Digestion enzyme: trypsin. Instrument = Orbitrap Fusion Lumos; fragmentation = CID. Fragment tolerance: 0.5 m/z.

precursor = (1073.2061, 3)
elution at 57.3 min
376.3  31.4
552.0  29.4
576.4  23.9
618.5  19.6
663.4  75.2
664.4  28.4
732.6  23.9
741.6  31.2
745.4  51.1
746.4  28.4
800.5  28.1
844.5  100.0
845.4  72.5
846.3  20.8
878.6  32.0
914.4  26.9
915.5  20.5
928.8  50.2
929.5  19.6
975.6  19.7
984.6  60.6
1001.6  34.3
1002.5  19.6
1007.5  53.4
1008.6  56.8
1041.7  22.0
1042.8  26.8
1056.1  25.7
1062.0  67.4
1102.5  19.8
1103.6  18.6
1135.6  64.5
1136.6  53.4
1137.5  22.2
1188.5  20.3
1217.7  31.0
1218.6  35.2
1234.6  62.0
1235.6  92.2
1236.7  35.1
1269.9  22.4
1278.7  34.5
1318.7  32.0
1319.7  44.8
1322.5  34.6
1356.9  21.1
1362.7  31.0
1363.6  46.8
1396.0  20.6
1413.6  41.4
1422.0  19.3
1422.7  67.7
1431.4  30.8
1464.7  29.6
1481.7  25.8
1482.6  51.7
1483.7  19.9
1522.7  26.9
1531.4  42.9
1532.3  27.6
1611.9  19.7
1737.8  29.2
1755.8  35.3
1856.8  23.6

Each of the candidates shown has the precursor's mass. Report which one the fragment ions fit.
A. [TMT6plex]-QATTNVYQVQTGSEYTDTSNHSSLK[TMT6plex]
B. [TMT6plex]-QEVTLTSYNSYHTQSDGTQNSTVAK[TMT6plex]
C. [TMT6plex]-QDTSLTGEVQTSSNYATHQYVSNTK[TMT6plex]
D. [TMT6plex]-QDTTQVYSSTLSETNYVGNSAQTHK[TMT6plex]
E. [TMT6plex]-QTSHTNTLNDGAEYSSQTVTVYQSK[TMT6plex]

A, i.e. [TMT6plex]-QATTNVYQVQTGSEYTDTSNHSSLK[TMT6plex]. Matching the b and y ions to the spectrum gives 22 for A, 7 for B, 5 for C, 3 for D and 3 for E.

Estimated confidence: 99%
Assignments: {"y(1)": 376.3, "y(8)^2": 552.0, "y(3)": 576.4, "y(4)": 663.4, "y(4) M+1": 664.4, "y(11)^2": 741.6, "b(5)": 745.4, "b(5) M+1": 746.4, "y(5)": 800.5, "b(6)": 844.5, "y(6)": 914.4, "y(15)^2": 928.8, "y(7)": 1001.6, "y(7) M+1": 1002.5, "b(7)": 1007.5, "y(8)": 1102.5, "b(8)": 1135.6, "b(8) M+1": 1136.6, "y(9)": 1217.7, "b(9)": 1234.6, "y(10)": 1318.7, "b(10)": 1362.7, "b(24)^2 or y(24)-H2O^2": 1422.0, "y(11)-NH3": 1464.7, "y(11)": 1481.7, "y(14)-NH3": 1737.8}